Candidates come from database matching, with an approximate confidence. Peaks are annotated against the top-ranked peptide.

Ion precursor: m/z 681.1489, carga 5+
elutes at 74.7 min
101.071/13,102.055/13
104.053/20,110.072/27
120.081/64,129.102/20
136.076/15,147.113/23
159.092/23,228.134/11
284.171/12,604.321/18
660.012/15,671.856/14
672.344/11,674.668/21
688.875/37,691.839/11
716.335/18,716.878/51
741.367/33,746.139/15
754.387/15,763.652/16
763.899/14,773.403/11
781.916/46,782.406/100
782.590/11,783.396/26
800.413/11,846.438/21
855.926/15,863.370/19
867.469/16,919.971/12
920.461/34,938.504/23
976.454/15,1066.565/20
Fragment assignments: 120.081: immonium F, 716.878: b15^2, 781.916: y13^2, 688.875: y12^2, 920.461: b18^2, 110.072: immonium H, 147.113: y1, 159.092: immonium W, 846.438: y14^2, 129.102: y1-18, 104.053: immonium M, 604.321: b12^2, 855.926: b17^2, 102.055: immonium E, 101.071: immonium Q, 284.171: y2, 919.971: y15^2, 228.134: int(GAV)
Candidates, best first:
* NFRPAGGAVLHSPGAMFEWGSQRLEVSHVHK (confidence 90%)
Formula: C152H229N47O41S | Error: +2.4 ppm | Matched intensity: 50% | Cleavages seen: 8 of 30 | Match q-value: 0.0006 | Protein: Protein rogdi homolog (Rogdi, Q3TDK6)

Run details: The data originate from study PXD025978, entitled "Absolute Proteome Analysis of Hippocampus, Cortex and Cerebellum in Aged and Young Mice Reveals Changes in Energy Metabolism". Species sampled: Mus musculus. Sample details: strain: C57BL/10J; extract: SDS lysate, MED FASP LysC and trypsin digest. The proteins underwent trypsin digestion. Peptides were fragmented with HCD and the spectra were recorded on Q Exactive HF.